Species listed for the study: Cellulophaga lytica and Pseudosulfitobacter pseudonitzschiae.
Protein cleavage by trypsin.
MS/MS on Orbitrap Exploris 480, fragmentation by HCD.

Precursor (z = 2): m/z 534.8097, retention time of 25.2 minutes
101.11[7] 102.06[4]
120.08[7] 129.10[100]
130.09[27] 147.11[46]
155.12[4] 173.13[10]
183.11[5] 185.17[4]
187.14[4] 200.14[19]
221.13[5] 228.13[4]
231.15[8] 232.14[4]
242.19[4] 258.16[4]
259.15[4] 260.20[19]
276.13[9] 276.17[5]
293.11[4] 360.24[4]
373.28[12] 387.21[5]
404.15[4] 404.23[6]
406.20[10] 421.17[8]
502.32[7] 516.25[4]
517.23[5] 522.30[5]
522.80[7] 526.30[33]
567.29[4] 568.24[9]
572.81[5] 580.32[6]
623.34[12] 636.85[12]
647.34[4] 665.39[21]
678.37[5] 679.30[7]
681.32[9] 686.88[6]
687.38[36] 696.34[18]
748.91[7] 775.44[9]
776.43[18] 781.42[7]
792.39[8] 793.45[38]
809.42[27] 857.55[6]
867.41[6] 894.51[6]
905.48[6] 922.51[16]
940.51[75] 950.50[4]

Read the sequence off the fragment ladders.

The precursor is at m/z 534.8097, its charge is 2+, and its neutral mass is 1067.605 Da.

Stepping through the y ions from the C-terminus, beginning from water plus a proton (19.018):
y1 147.11: +128.09 = K
y2 260.20: +113.09 = L/I
y3 373.28: +113.08 = L/I
y4 502.32: +129.04 = E
y5 665.39: +163.07 = Y
y6 793.45: +128.06 = Q
y7 940.51: +147.06 = F
Gap between the last y ion and the whole peptide (MH+): 128.10 = K

b series from the N-terminal end, starting value H+ (1.007):
b2 276.17: +275.16 = tentatively F + K, order unknown
b3 404.23: +128.06 = Q
b4 567.29: +163.06 = Y
b5 696.34: +129.05 = E
b6 809.42: +113.08 = L/I
b7 922.51: +113.09 = L/I
Interval from the last b ion to the full peptide (MH+ less H2O): 128.09 = K

Record: peptide KFQYELLK, matched; mass 1067.602 Da, calculated. Telling L from I takes more than these masses.

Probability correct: 99%
Peak annotations:
129.10  y1-H2O
940.51  y7
147.11  y1
793.45  y6
526.30  parent-NH3++
809.42  b6
130.09  y1-NH3
665.39  y5
260.20  y2
696.34  b5
776.43  y6-NH3
922.51  b7
373.28  y3
406.20  internal YEL
276.13  internal FQ
568.24  internal FQYE
775.44  y6-H2O
792.39  b6-NH3
421.17  internal QYE
502.32  y4
101.11  a1
120.08  F immonium
781.42  a6
894.51  a7
905.48  b7-NH3
404.23  b3
387.21  b3-NH3
276.17  b2
259.15  b2-NH3
258.16  b2-H2O
567.29  b4
293.11  internal YE
242.19  y2-H2O
102.06  E immonium